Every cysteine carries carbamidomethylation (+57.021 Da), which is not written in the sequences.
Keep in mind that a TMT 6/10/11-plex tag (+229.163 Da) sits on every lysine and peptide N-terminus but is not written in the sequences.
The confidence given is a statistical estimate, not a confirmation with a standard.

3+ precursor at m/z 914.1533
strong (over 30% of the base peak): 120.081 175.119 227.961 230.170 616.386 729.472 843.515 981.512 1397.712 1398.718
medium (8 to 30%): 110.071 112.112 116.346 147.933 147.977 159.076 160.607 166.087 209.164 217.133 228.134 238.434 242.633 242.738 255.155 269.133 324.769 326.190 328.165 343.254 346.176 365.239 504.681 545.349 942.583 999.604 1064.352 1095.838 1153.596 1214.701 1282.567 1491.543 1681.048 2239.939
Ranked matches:
1. ITTAINVGSQEPFTAGEIEAAVHR (confident)
Modifications: only the fixed ones
Molecular formula: C117[13C]4H195N32[15N]O39
Bond coverage: 12 of 23
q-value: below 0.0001
Organism: Drosophila melanogaster
Fragment assignments: y1 175.119, y9 981.512, y11 1153.596, y13 1397.712, b1 343.254, b3 545.349, b4 616.386, b5 729.472, b6 843.515, b7 942.583, b8 999.604, b10 1214.701, internal-IN 228.134, internal-PFT-H2O 328.165, internal-PFT 346.176, immonium H 110.071, immonium F 120.081, tag ion 230.170, y13 isotope 1398.718

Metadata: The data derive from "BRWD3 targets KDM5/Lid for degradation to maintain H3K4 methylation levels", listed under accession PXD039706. The sample was obtained from Drosophila melanogaster. Sample conditions: material: embryos; time: 18-24 h after egg laying; extract: anti-HA immunoprecipitation; mixed conditions: BRWD3-HA IP and Oregon-R control IP, 3 replicates each. Peptides were produced with trypsin as the protease. Precursors were fragmented using HCD; instrument: Orbitrap Fusion.